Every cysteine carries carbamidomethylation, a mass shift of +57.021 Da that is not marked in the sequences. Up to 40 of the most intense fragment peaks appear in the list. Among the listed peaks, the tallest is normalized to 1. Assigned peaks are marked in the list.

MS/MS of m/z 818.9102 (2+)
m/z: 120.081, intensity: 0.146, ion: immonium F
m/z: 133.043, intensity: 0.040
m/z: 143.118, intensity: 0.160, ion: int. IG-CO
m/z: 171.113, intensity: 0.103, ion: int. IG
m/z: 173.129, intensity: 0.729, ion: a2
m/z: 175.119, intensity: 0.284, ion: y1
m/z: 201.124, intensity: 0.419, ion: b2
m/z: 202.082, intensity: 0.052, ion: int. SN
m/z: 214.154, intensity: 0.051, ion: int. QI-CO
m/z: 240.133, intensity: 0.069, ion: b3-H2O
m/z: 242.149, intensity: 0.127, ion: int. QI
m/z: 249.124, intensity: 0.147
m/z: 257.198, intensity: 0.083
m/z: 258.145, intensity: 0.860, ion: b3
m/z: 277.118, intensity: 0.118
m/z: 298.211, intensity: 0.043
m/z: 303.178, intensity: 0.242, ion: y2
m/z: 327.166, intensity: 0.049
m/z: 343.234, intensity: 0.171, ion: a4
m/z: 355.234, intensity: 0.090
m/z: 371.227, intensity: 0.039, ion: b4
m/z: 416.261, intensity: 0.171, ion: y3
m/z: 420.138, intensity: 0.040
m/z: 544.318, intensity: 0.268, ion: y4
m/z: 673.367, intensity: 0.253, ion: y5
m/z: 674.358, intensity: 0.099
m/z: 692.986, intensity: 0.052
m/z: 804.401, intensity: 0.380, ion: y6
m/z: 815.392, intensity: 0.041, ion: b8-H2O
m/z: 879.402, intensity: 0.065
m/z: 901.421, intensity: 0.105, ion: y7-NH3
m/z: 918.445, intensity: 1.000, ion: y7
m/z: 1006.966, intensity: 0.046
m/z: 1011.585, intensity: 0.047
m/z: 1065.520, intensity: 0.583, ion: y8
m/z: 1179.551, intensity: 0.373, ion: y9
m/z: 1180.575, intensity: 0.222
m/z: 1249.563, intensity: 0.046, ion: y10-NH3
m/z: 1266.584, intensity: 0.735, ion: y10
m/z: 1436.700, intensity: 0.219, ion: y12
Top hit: SIGLSNFNMEQIQR
Match confidence: near certain
PTMs: none
Formula: C69H113N21O23S
Cleavages seen: 12 of 13
Protein: Aldo-keto reductase on Y, isoform D (ARY, D2A6K3)
Location: 193-206
Order not fixed by the main ion series: S1-I2

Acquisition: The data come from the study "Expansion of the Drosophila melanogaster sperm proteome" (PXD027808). The sample analysed here came from Drosophila melanogaster. Recorded for this sample: strain: w1118; material: sperm from seminal vesicles; time: 7 days old; medium: cornmeal medium. Protein digestion was performed with trypsin. Recorded on Q Exactive.